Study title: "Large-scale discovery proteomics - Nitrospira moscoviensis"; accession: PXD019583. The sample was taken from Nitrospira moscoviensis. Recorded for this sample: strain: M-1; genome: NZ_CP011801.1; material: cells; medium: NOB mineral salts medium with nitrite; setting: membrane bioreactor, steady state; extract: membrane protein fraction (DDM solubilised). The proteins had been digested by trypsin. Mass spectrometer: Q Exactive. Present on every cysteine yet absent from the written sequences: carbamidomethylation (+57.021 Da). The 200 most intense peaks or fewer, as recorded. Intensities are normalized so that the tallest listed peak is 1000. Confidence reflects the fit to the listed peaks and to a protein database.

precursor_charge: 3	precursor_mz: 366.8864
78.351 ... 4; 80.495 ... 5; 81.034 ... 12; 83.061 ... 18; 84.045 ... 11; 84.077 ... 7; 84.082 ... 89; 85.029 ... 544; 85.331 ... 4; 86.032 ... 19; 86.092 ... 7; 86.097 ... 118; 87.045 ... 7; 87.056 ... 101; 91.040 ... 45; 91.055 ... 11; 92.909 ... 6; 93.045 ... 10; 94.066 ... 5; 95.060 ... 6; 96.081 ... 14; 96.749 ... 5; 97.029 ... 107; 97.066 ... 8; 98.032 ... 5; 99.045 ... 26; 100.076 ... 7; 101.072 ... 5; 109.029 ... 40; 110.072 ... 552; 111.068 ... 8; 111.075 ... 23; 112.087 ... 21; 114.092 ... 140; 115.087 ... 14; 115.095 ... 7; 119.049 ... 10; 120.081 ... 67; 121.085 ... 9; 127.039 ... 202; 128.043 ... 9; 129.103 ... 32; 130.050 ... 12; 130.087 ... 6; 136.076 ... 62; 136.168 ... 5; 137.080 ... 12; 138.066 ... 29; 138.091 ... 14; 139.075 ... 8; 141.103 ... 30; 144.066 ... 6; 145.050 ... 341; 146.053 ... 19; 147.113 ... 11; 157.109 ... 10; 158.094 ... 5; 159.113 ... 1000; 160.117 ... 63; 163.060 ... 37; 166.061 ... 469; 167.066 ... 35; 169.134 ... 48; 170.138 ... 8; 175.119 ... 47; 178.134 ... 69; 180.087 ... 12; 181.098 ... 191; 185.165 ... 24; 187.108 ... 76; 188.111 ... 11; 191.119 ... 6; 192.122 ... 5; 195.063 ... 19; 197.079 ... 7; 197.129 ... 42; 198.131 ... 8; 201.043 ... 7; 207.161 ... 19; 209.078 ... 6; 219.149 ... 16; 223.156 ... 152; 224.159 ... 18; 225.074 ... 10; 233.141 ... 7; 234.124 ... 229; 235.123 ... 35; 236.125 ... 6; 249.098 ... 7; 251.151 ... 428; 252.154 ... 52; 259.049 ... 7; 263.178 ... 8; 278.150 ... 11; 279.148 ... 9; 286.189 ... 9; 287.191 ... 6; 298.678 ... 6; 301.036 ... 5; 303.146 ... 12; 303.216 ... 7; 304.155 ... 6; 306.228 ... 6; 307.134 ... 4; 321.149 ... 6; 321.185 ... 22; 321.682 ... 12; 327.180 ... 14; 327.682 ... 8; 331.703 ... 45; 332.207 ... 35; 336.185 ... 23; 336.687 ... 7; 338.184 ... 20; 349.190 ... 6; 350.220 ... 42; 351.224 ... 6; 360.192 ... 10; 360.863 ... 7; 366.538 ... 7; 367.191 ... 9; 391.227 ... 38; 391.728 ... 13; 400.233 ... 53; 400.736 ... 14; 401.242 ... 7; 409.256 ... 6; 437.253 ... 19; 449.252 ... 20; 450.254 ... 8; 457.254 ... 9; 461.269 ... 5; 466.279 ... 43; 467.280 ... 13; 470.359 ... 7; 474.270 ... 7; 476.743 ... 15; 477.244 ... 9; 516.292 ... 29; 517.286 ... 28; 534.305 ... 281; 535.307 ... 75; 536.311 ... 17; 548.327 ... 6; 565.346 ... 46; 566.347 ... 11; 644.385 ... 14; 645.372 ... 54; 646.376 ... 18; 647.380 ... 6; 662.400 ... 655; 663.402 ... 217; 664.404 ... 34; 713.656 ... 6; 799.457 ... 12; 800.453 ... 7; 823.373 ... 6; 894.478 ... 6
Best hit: SVIHPVYRK [99%]
Modified residues: none | Chemical formula: C51H83N15O12 | Mass error: +2.6 ppm | Cleavages seen: 7 of 8 | Protein: Small ribosomal subunit protein uS17 (rpsQ, A0A0K2G9L5) | Observed mass: 1097.637 Da | Order not fixed by the main ion series: S1-V2
Explained peaks: 84.082 imm(K-NH3), 86.097 imm(L/I), 110.072 imm(H), 111.075 imm(H) M+1, 112.087 imm(R-NH3), 129.103 y1-H2O, 130.087 y1-NH3, 136.076 imm(Y), 137.080 imm(Y) M+1, 147.113 y1, 159.113 a2, 160.117 a2 M+1, 169.134 internal-PV-CO, 170.138 internal-PV-CO M+1, 187.108 b2, 188.111 b2 M+1, 197.129 internal-PV, 198.131 internal-PV M+1, 223.156 internal-IH-CO, 224.159 internal-IH-CO M+1, 251.151 internal-IH, 252.154 internal-IH M+1, 286.189 y2-NH3, 303.216 y2, 331.703 y5++, 332.207 y5++ M+1, 350.220 internal-VIH, 351.224 internal-VIH M+1, 360.192 internal-PVY, 400.233 y6++, 400.736 y6++ M+1, 409.256 a4, 437.253 b4, 449.252 y3-NH3, 450.254 y3-NH3 M+1, 466.279 y3, 467.280 y3 M+1, 516.292 b5-H2O, 534.305 b5, 535.307 b5 M+1, 536.311 b5 M+2, 565.346 y4, 566.347 y4 M+1, 645.372 y5-NH3, 646.376 y5-NH3 M+1, 647.380 y5-NH3 M+2, 662.400 y5, 663.402 y5 M+1, 664.404 y5 M+2, 799.457 y6